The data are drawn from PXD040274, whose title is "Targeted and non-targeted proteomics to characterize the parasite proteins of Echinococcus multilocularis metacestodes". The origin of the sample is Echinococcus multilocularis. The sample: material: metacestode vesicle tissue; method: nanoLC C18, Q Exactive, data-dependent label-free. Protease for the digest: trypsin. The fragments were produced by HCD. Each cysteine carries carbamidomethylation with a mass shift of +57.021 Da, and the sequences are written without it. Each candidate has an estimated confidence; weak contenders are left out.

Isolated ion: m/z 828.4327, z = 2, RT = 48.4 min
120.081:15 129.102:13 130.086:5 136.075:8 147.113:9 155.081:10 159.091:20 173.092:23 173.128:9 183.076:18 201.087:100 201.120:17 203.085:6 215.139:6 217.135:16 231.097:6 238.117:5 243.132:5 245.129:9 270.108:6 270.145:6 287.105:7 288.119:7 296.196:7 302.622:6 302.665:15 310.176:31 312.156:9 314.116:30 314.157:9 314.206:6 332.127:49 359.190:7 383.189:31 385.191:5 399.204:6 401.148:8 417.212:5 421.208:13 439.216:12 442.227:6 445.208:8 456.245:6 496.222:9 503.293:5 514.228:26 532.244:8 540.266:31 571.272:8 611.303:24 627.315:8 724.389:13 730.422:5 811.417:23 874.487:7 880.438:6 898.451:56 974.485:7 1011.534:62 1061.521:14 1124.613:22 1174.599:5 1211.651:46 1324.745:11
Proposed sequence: EAMLSIISSLATEYK (99%)
Modified residues: none; Elemental formula: C73H122N16O25S; Calculated monoisotopic mass: 1654.8488 Da; Source protein: Sj ts4 protein (EmuJ_000393000, A0A068XWY5); Protein positions: 193-207; Protein's organism: Echinococcus multilocularis
Interpreted peaks: 201.087 is b2; 1011.534 is y9; 898.451 is y8; 332.127 is b3; 1211.651 is y11; 540.266 is y4; 310.176 is y2; 314.116 is b3-H2O; 514.228 is b5-H2O; 611.303 is y5; 173.092 is a2; 811.417 is y7; 1124.613 is y10; 183.076 is b2-H2O; 217.135 is int. ML-CO; 724.389 is y6; 421.208 is y3-H2O; 129.102 is y1-H2O; 439.216 is y3; 1324.745 is y12; 245.129 is int. ML; 147.113 is y1; 532.244 is b5; 445.208 is b4; 627.315 is b6-H2O; 136.075 is Y immonium; 296.196 is int. LSI-H2O; 359.190 is int. SSLA; 880.438 is y8-H2O; 314.206 is int. LSI; 231.097 is int. TE; 203.085 is int. AM; 130.086 is y1-NH3
Likely interfering peptide: ELCTEYNVLWISDEVQTGLGR [z=3] - 243.132 is b2; 503.293 is y5; 730.422 is y7; 974.485 is y9; 1061.521 is y10; 1174.599 is y11